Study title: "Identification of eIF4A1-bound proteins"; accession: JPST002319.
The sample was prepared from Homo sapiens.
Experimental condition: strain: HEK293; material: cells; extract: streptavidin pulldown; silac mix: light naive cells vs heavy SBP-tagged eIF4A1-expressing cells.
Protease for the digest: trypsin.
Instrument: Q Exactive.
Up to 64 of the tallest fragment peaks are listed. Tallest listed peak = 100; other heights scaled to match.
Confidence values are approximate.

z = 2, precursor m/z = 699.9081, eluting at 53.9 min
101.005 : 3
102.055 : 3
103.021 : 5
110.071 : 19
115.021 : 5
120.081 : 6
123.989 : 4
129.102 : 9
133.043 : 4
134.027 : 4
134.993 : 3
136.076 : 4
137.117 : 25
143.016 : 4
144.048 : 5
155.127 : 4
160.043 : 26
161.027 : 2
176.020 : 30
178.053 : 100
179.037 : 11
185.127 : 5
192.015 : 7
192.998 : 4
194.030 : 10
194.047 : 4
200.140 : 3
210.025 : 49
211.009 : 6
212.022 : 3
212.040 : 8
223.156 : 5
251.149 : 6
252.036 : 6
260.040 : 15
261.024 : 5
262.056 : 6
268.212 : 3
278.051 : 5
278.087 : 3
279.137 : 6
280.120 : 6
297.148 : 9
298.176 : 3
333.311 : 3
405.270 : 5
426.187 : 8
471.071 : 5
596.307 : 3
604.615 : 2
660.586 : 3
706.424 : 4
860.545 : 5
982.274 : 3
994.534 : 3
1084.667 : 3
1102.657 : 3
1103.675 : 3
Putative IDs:
1. C[+57.0215]K[+8.0142]ELGITALHIK[+8.0142] | 0.80
Measured neutral mass: 1397.802 Da
Explained peaks: {"155.13": "y1", "268.21": "y2", "405.27": "y3", "860.55": "y8", "1102.66": "y10", "297.15": "b2", "426.19": "b3", "596.31": "b5", "994.53": "b9", "137.12": "y1-18", "1084.67": "y10-18", "279.14": "b2-18", "280.12": "b2-17", "133.04": "a1", "102.06": "imm E", "110.07": "imm H"}